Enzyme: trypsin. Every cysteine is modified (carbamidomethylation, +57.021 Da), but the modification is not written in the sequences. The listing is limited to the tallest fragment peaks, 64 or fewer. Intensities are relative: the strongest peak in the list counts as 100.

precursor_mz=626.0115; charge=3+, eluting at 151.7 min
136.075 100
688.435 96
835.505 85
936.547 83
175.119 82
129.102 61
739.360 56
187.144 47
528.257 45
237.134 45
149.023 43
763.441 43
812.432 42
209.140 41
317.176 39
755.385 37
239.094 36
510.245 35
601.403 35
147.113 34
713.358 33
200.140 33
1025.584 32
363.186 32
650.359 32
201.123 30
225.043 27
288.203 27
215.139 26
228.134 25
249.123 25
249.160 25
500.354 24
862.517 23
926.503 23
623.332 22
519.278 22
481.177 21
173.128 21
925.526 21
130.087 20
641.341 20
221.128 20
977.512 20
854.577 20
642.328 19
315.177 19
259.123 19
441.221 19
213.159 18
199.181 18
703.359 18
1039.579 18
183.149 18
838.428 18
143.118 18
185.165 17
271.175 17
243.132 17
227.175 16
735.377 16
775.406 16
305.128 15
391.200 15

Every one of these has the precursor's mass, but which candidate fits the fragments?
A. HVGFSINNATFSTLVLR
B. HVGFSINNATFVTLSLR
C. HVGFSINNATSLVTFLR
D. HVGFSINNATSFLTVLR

A, sequence HVGFSINNATFSTLVLR. A count of matched b and y ions gives 12 for A, 10 for B, 9 for C and 10 for D.

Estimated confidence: 90%
Interpreted peaks: y1 175.119; y2 288.203; y4 500.354; y5 601.403; y6 688.435; y7 835.505; y8 936.547; b2 237.134; b4 441.221; b5 528.257; b6 641.341; b7 755.385; y2-NH3 271.175; b5-H2O 510.245; b6-H2O 623.332; a2 209.140; internal VGFS 391.200